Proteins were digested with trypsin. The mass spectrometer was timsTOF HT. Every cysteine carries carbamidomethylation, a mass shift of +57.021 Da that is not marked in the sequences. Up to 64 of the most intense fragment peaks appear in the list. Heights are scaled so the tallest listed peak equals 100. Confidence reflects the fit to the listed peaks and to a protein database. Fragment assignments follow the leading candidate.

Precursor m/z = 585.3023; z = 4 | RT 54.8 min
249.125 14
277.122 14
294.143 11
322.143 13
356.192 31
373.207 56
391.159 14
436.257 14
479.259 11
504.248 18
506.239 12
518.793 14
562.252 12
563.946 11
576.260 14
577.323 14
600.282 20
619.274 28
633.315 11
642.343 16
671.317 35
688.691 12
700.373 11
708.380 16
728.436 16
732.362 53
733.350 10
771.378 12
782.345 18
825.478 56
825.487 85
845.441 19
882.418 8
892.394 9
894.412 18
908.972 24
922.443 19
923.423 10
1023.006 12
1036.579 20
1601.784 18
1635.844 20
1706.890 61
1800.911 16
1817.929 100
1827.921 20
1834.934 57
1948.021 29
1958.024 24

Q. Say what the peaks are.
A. 373.21 (y_3 +PEK), 728.44 (y_6 +NLK), 825.49 (y_7 +P), 1036.58 (y_9 +PN), 518.79 (y_9++), 708.38 (y_12++ +HIE), 1635.84 (y_14 +GY), 1706.89 (y_15 +A), 1834.93 (y_16 +Q), 1948.02 (y_17 +L), 277.12 (b_2 +FE), 391.16 (b_3 +N), 504.25 (b_4 +L), 923.42 (b_8), 845.44 (y_15-NH3++), 1817.93 (y_16-NH3), 908.97 (y_16-H2O++), 1023.01 (b_18-H2O++), 249.13 (a_2), 356.19 (int(NLQ))

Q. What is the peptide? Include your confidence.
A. FENLQAGYHIEPNPNLKPEK
Estimated probability: 0.99
Also possible: -

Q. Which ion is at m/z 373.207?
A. The identity of the m/z 373.207 peak is y_3: the last 3 residues (PEK), charge 1+.